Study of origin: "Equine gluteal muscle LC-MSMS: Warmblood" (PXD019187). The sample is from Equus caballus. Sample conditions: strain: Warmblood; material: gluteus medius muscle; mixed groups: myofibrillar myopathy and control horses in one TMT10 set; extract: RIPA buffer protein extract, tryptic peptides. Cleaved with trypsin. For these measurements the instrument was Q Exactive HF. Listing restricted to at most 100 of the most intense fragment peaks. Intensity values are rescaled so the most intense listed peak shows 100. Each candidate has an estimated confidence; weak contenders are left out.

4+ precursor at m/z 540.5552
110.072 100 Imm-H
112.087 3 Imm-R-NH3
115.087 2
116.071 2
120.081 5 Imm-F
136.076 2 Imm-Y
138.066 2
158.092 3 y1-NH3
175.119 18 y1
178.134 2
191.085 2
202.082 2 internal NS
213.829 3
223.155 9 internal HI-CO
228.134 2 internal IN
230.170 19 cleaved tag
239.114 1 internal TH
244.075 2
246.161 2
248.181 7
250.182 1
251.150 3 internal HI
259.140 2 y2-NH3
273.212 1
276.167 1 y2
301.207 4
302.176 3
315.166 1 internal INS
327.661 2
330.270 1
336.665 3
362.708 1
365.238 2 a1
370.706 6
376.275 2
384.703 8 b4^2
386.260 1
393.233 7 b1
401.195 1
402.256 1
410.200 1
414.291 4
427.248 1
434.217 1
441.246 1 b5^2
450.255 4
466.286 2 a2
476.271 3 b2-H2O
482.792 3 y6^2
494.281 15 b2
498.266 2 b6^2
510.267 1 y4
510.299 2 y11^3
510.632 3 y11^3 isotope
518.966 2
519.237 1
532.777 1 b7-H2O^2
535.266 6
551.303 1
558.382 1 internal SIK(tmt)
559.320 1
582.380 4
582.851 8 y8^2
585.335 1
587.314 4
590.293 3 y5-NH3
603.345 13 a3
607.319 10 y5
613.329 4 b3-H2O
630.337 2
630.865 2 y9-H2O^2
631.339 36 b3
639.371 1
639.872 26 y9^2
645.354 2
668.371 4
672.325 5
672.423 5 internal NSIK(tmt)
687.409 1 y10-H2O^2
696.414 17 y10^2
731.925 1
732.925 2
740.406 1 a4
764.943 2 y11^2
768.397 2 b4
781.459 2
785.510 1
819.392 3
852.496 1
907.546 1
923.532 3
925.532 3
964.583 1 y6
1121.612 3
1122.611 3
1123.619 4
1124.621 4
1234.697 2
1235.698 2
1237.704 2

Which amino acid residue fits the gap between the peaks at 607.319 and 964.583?
The separation is 357.264, consistent with lysine (K) with a TMT 6/10/11-plex tag at residue mass 357.258.

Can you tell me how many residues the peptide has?
14 residues long.

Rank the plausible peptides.
(tmt)-YTHHINSIK(tmt)PSFTR
Est. probability: 99%